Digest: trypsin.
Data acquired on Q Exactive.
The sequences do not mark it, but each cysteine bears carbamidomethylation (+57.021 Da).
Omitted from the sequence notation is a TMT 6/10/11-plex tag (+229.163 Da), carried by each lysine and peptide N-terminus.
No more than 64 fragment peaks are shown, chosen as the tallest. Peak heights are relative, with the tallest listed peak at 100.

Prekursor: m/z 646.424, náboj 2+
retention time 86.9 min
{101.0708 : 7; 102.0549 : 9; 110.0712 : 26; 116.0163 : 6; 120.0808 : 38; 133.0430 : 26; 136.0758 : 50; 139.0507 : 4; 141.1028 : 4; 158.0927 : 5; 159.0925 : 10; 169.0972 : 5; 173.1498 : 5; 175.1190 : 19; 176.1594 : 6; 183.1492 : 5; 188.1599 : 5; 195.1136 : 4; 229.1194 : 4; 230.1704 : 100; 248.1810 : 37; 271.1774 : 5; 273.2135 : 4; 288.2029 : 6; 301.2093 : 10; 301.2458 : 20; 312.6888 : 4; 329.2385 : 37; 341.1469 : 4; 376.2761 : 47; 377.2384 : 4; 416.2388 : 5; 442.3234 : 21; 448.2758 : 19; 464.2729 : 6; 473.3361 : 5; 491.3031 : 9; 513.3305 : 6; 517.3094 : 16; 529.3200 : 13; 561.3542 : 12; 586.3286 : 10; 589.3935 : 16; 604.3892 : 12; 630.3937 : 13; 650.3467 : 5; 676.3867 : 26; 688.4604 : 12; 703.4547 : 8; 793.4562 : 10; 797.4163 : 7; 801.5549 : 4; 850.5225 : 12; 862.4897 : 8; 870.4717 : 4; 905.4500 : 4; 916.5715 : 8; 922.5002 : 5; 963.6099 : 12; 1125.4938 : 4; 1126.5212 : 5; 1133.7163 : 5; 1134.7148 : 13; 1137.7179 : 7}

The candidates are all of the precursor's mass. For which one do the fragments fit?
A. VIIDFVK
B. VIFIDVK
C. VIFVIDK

C (VIFVIDK). Counting the matched b and y ions gives 6 for A, 8 for B and 11 for C.

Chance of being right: 99%
What each peak is:
230.17 → whole tag
376.28 → y(1)
120.08 → imm. F
329.24 → b(1)
442.32 → b(2)
301.25 → a(1)
589.39 → b(3)
604.39 → y(3)
963.61 → y(6)
850.52 → y(5)
688.46 → b(4)
491.30 → y(2)
916.57 → b(6)
703.45 → y(4)